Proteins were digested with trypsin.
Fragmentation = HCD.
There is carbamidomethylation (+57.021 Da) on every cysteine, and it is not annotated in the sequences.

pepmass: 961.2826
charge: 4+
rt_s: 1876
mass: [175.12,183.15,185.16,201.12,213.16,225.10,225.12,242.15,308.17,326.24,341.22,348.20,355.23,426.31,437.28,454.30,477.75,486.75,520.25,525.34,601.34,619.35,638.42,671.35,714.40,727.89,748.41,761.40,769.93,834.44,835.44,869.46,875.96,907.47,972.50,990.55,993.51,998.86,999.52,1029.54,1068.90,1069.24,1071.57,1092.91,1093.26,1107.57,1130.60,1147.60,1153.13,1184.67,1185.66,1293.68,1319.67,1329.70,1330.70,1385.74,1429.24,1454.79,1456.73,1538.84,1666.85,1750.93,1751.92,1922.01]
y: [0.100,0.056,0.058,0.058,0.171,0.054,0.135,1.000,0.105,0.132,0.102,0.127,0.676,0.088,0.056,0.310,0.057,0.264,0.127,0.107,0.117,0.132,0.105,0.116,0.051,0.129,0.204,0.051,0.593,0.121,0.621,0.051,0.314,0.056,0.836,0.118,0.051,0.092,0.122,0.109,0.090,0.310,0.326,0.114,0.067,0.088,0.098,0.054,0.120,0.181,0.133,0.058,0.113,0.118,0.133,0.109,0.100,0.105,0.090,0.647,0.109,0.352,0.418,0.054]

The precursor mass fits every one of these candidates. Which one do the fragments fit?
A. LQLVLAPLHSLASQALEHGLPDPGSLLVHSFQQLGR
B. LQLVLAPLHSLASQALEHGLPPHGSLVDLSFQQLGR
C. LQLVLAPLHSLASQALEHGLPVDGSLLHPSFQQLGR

LQLVLAPLHSLASQALEHGLPDPGSLLVHSFQQLGR, labeled A. Matched b and y ion counts: 22 for A, 16 for B and 16 for C.

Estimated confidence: 99%
Fragment annotation:
175.12 → y1
185.16 → internal LV-CO
201.12 → internal SL
213.16 → internal LV
225.10 → internal HS
225.12 → b2-NH3
242.15 → b2
308.17 → internal HGL
326.24 → internal LVL
341.22 → internal QLV
348.20 → internal PLH
355.23 → b3
437.28 → b4-NH3
454.30 → b4
477.75 → y8-H2O++
486.75 → y8++
601.34 → y5
619.35 → internal PLHSLA
638.42 → b6
748.41 → y6
761.40 → y14-NH3++
769.93 → y14++
835.44 → y7
875.96 → y16++
972.50 → y8
998.86 → y28+++
1029.54 → y19++
1068.90 → y30+++
1069.24 → y30+++ iso1
1071.57 → y9
1184.67 → y10
1293.68 → y24++
1385.74 → y26++
1429.24 → y27++
1538.84 → y14
1750.93 → y16
1751.92 → y16 iso1